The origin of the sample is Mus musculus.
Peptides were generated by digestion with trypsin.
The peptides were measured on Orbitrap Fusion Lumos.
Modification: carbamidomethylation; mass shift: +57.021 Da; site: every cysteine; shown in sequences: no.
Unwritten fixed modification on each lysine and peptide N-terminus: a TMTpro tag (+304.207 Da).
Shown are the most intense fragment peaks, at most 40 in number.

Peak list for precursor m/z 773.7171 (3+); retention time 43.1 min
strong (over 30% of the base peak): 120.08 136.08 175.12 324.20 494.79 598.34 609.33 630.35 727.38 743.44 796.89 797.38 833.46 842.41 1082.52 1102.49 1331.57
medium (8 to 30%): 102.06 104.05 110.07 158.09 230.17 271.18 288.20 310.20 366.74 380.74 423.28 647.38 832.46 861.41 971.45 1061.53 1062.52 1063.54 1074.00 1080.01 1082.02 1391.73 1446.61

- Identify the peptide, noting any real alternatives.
  RGEIIDNDMEDEFYLR
Posterior probability: 0.99
Other contenders: n/a

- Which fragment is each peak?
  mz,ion
102.06,imm(E)
104.05,imm(M)
120.08,imm(F)
136.08,imm(Y)
158.09,y1-NH3+
175.12,y1+
271.18,y2-NH3+
288.20,y2+
324.20,b3++
380.74,b4++
494.79,b6++
598.34,y4+
609.33,b8++
630.35,b3-NH3+
647.38,b3+
727.38,y5+
743.44,b4-NH3+
796.89,b11++
797.38,b11++ 13C
842.41,y6+
861.41,b12++
971.45,y7+
1102.49,y8+
1331.57,y10+

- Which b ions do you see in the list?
  b3, b4, b6, b8, b11 and b12.

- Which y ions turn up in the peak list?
  y1, y2, y4, y5, y6, y7, y8 and y10.